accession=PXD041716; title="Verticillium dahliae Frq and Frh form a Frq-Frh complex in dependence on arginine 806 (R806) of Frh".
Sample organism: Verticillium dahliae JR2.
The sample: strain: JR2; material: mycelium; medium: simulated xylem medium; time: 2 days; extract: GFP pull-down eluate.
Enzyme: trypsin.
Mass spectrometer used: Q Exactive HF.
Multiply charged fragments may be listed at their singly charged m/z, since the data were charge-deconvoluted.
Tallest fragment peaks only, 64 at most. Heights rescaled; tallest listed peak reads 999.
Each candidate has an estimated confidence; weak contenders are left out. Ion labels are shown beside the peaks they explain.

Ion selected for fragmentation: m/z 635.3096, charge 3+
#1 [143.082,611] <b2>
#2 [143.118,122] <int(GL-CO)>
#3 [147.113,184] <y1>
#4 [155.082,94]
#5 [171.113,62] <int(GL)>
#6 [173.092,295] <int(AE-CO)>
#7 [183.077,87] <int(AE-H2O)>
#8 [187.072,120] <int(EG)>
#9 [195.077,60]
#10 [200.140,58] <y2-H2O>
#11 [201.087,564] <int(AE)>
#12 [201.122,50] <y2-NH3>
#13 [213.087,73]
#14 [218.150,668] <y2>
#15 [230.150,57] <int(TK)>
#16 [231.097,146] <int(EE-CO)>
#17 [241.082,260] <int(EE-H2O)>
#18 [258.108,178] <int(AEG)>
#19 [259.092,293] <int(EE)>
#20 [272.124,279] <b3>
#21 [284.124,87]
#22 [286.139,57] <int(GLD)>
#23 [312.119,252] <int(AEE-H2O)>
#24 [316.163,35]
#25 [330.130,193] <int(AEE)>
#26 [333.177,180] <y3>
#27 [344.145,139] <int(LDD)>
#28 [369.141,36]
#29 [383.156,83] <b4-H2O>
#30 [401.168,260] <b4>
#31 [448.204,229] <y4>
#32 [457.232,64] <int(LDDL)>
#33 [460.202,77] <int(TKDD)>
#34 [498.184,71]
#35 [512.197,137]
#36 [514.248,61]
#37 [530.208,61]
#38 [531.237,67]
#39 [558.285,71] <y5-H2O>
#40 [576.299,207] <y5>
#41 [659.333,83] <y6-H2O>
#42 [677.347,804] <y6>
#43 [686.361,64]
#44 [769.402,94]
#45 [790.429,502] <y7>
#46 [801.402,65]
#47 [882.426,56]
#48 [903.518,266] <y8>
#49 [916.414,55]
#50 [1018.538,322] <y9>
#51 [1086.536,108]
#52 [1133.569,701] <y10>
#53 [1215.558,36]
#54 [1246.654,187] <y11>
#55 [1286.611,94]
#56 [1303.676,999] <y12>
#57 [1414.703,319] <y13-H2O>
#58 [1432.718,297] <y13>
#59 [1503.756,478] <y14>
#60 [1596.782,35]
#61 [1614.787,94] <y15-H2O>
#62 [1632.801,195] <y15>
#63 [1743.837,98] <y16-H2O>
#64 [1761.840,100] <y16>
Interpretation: AAEEAEGLDDLITKDDAK (prob. 99%)
Matched intensity: 89%; Neutral mass: 1902.907 Da; Order not fixed by the main ion series: none